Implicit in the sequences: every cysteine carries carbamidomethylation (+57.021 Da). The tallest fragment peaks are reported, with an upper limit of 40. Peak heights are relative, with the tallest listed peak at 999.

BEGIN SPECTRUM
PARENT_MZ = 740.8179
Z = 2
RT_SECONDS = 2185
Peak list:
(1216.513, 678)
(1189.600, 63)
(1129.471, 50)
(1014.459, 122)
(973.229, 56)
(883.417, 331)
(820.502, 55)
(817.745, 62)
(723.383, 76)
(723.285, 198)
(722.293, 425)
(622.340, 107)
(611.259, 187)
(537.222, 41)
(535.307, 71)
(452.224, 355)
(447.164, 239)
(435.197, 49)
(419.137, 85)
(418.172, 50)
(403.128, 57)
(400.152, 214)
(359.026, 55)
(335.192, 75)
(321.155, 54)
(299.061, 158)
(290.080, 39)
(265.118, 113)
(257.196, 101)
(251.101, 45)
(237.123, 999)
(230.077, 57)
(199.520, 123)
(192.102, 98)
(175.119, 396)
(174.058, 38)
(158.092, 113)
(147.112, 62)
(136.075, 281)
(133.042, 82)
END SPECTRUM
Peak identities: 147.112 = y(1) +K, 335.192 = y(3) +TS, 535.307 = y(5) +SL, 622.340 = y(6) +S, 723.383 = y(7) +T, 883.417 = y(8) +C, 1014.459 = y(9) +M, 1129.471 = y(10) +D, 1216.513 = y(11) +S, 265.118 = b(2) +TY, 237.123 = a(2), 251.101 = internal YS, 133.042 = imm(C(cam)), 136.075 = imm(Y)
Sequence: TYSDMCTSSLTSK 0.99
Molecular formula: C59H97N15O25S2; Monoisotopic mass: 1479.6221 Da; Precursor error: -0.6 ppm; Matched intensity: 48%; Bond coverage: 9 of 12; Precursor neutral mass: 1479.621 Da

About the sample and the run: The sample analysed here came from Schistosoma mansoni. Recorded for this sample: material: esophageal fragment of adult worm; time: adult, 45 days after mouse infection. The protease here was trypsin. Note that the instrument was Q Exactive HF.